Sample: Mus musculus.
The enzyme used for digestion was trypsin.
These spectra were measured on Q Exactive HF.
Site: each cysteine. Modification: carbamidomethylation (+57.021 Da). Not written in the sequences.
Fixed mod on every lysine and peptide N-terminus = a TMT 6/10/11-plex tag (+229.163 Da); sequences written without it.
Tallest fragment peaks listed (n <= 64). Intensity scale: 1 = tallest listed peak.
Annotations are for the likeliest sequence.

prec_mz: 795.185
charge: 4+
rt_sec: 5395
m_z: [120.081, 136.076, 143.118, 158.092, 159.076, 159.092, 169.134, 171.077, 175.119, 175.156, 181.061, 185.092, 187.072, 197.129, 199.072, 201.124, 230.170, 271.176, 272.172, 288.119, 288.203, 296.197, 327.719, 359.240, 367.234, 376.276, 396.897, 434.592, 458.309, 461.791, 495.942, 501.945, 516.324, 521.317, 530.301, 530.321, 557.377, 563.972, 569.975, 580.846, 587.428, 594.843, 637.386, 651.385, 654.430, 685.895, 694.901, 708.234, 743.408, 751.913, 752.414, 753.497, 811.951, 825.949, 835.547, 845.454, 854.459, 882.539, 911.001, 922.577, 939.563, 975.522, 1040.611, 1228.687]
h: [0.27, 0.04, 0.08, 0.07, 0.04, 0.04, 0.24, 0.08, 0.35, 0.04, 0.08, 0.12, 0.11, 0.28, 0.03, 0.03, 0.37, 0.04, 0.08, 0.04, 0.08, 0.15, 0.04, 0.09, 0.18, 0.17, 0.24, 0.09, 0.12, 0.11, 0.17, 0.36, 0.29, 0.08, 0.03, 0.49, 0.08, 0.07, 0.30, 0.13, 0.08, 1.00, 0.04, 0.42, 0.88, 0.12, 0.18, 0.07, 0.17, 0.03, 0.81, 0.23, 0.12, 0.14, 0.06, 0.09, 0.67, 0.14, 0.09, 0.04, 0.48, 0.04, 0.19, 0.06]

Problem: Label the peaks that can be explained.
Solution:
594.843: b6++
654.430: y6+
752.414: b9++
854.459: b11++
530.321: b5++
939.563: y9+
651.385: b7++
230.170: tag ion
501.945: b9+++
175.119: y1+
569.975: b11+++
197.129: internal VP
120.081: imm(F)
396.897: b6+++
169.134: internal VP-CO
753.497: y7+
1040.611: y10+
367.234: internal PVVA
694.901: b8++
743.408: b9-H2O++
296.197: internal VPV
882.539: y8+
825.949: b10++
458.309: y4+
685.895: b8-H2O++
187.072: internal GE
461.791: b4++
434.592: b7+++
359.240: y3+
911.001: b12++
845.454: b11-H2O++
557.377: y5+
521.317: b5-H2O++
288.203: y2+
587.428: b1+
158.092: y1-NH3+
1228.687: y12+
835.547: b3+
159.076: internal TG
922.577: b4+
288.119: internal TGE
271.176: y2-NH3+
975.522: b13++
327.719: y6++
201.124: internal LS

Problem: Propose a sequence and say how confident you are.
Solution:
1) KTFSHELSDFGLESTTGEVPVVAIR (prob. 99%)